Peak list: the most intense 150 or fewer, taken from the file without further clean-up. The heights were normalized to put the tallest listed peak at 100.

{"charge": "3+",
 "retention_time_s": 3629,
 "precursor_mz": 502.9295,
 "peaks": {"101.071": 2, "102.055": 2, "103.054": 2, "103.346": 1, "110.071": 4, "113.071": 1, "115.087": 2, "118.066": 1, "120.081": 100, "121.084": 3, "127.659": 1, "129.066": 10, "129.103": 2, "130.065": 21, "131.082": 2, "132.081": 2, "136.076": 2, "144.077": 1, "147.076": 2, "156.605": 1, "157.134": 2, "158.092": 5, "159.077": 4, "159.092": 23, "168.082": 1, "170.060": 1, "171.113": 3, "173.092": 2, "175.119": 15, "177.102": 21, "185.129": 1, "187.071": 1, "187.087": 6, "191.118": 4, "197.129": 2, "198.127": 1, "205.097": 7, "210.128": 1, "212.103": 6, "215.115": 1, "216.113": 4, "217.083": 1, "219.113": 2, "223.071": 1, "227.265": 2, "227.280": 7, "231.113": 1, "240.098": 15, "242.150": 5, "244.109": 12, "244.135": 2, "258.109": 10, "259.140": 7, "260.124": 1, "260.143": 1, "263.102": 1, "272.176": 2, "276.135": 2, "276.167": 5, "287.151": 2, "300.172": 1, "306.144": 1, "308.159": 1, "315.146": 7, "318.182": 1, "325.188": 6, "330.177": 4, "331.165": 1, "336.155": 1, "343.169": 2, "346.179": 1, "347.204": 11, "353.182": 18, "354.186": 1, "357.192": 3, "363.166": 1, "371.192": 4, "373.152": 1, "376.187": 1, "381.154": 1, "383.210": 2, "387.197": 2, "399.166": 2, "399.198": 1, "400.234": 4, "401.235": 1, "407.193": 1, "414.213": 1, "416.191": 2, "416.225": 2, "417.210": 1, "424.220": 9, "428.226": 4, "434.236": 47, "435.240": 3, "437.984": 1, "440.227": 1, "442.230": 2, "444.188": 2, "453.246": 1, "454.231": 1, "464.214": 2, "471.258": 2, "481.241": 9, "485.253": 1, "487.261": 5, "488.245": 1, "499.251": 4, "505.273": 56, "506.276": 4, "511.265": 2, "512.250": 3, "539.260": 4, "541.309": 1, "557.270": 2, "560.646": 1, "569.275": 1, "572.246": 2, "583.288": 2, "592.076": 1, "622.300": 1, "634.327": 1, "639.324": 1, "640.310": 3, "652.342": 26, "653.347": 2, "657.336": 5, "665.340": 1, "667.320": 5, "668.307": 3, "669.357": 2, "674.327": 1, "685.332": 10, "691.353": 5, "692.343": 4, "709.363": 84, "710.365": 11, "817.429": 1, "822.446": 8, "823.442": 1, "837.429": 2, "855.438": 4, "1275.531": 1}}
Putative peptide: EQLAGWLGFASATR - 99%
Modifications: none; Molecular formula: C68H103N19O20; Precursor error: +2.6 ppm; Share of listed intensity explained: 81%; Backbone bonds with an ion: 12 of 13; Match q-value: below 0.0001; Observed mass: 1505.767 Da
Fragment assignments: [(101.071, "imm(Q)"), (102.055, "a1"), (120.081, "imm(F)"), (121.084, "imm(F)+i"), (129.066, "int AG"), (131.082, "int AS-28"), (157.134, "int LA-28"), (158.092, "y1-17"), (159.077, "int AS"), (159.092, "imm(W)"), (171.113, "int LG"), (173.092, "int AT"), (175.119, "y1"), (177.102, "int GF-28"), (185.129, "int LA"), (191.118, "int FA-28"), (205.097, "int GF"), (216.113, "int GW-28"), (219.113, "int FA"), (240.098, "b2-18"), (242.150, "int QL"), (244.109, "int GW"), (244.135, "y5-18^2"), (258.109, "b2"), (259.140, "y2-17"), (260.124, "int SAT"), (260.143, "y2-17+i"), (272.176, "int WL-28"), (276.135, "int GFA"), (276.167, "y2"), (300.172, "int WL"), (306.144, "int FAS"), (315.146, "int AGW"), (318.182, "int LGF"), (330.177, "y3-17"), (346.179, "y7-18^2"), (347.204, "y3"), (353.182, "b3-18"), (354.186, "b3-18+i"), (357.192, "int GWL"), (363.166, "int GFAS"), (371.192, "b3"), (414.213, "int GWLG"), (416.225, "y4-18"), (417.210, "y4-17"), (424.220, "b4-18"), (428.226, "int LAGW"), (434.236, "y4"), (435.240, "y4+i"), (442.230, "b4"), (471.258, "a5"), (481.241, "b5-18"), (487.261, "y5-18"), (488.245, "y5-17"), (499.251, "b5"), (505.273, "y5"), (506.276, "y5+i"), (634.327, "y6-18"), (652.342, "y6"), (653.347, "y6+i"), (657.336, "a6"), (667.320, "b6-18"), (668.307, "b6-17"), (685.332, "b6"), (691.353, "y7-18"), (692.343, "y7-17"), (709.363, "y7"), (710.365, "y7+i"), (822.446, "y8"), (823.442, "y8+i"), (837.429, "b8-18"), (855.438, "b8")]

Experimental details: Digestion was done with trypsin. Ion dissociation was performed by HCD.